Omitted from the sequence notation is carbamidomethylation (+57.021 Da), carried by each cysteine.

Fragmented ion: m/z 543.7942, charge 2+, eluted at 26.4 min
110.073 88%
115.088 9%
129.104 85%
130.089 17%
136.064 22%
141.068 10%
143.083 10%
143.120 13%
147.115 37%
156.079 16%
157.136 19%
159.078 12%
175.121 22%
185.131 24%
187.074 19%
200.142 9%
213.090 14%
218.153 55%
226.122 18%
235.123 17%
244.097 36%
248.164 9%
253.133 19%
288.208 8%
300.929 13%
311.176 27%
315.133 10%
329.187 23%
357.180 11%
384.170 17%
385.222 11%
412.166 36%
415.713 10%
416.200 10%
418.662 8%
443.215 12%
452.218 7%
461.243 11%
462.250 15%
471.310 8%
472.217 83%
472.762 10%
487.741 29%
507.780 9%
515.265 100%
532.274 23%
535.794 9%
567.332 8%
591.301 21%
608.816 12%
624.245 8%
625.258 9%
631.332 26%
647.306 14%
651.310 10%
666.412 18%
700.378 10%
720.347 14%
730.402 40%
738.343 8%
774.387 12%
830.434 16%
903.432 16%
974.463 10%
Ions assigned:
y1 147.115
y2 248.164
y3 385.222
y5 631.332
y6 730.402
b2 187.074
b3 244.097
b4 357.180
y1-H2O 129.104
y1-NH3 130.089
y5-CH4SO 567.332
a2 159.078
a4 329.187
imm(H) 110.073
Leading candidate: ADGIVVM(ox)HTK (confidence 99%)
Mods: oxidation on M7; Intensity explained: 32%; Bonds covered: 7 of 9; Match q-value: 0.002; Protein's organism: Brochothrix thermosphacta; Precursor neutral mass: 1085.574 Da; Order not fixed by the main ion series: A1-D2, V6-M7

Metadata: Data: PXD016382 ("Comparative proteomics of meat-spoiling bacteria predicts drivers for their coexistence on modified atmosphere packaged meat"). Recorded for this sample: material: bacterial cells; medium: meat simulation medium; time: exponential growth phase. Proteins were cut into peptides with trypsin. Run on Q Exactive HF-X, fragmented with HCD.